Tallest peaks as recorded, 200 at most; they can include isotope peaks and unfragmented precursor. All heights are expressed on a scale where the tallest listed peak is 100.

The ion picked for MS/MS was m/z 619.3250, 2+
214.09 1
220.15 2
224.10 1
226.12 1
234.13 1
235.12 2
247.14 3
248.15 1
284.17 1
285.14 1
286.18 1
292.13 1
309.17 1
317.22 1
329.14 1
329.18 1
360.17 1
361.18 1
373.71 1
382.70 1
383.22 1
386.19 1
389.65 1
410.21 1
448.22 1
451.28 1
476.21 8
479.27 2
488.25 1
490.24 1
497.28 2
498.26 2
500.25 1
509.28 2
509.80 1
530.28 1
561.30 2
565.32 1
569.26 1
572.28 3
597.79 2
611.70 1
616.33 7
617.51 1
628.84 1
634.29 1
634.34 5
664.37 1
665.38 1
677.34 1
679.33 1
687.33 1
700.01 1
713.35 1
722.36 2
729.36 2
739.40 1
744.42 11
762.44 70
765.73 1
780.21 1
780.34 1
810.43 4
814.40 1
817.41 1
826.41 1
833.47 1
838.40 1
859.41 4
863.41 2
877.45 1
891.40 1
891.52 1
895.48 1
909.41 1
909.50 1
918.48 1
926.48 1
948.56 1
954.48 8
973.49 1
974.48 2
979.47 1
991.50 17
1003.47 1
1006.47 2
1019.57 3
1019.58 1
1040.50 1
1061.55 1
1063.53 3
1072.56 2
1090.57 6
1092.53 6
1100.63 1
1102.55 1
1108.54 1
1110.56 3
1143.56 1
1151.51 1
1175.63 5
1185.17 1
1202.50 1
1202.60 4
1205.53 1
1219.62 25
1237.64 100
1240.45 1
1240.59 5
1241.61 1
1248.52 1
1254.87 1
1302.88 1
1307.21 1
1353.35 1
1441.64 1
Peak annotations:
284.17: y2
509.28: y4
665.38: y5
762.44: y6
877.45: y7
991.50: y8
1090.57: y9
247.14: b2
361.18: b3
476.21: b4
729.36: b6
826.41: b7
954.48: b8
973.49: y8-H2O
974.48: y8-NH3
1072.56: y9-H2O
448.22: a4
926.48: a8
1237.64: parent
329.14: internal VND
479.27: internal PRPQ
616.33: internal PRPQH
Rank 1: FVNDPRPQHK
Match confidence: high, 99%
Modified residues: none
Molecular formula: C55H84N18O15
Precursor error: -0.7 ppm
Explained intensity: 61%
From protein: Bleomycin hydrolase (Blmh, Q8R016)
Species: Mus musculus
Measured neutral mass: 1236.635 Da
Residues the ladder does not order: H9-K10

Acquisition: In terms of species, the sample is from Mus musculus. Conditions of this sample: treatment: proximity-dependent biotinylation of Lima1 interactors; extract: anti-biotin antibody enrichment of biotinylated peptides. Proteolysis was carried out with trypsin. Instrument of acquisition: timsTOF Pro. Multiply charged fragments may be listed at their singly charged m/z, since the data were charge-deconvoluted.